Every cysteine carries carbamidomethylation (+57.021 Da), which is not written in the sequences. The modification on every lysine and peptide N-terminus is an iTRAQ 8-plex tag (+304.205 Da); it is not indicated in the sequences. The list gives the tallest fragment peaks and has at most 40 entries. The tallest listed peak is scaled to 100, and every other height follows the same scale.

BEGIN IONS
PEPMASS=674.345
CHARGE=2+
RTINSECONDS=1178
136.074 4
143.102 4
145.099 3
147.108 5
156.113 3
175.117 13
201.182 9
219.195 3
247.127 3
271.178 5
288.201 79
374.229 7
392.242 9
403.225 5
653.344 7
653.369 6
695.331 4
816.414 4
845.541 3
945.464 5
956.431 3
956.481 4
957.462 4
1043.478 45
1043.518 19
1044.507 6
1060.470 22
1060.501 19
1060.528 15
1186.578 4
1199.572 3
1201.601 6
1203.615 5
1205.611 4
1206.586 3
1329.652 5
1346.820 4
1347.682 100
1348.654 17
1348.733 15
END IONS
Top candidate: SFNYEDLR (0.99)
Modifications: only the fixed ones
Elemental formula: C53[13C]7H90N15[15N]O19
Theoretical neutral mass: 1346.6773 Da
Intensity explained: 62%
Backbone bonds with an ion: 6 of 7
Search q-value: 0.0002
Measured neutral mass: 1346.675 Da
Residues the ladder does not order: F2-N3
Labelled peaks:
* 1347.682 = precursor
* 288.201 = y2
* 1043.478 = b6-NH3
* 1060.501 = b6
* 175.117 = y1
* 392.242 = b1
* 653.344 = b3
* 945.464 = b5
* 403.225 = y3
* 271.178 = y2-NH3
* 136.074 = immonium Y
* 816.414 = b4
* 695.331 = y5
* 956.431 = y7

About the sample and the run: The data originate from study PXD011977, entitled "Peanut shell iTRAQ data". This one is from Arachis hypogaea. The proteins underwent trypsin digestion. The data come from TripleTOF 5600.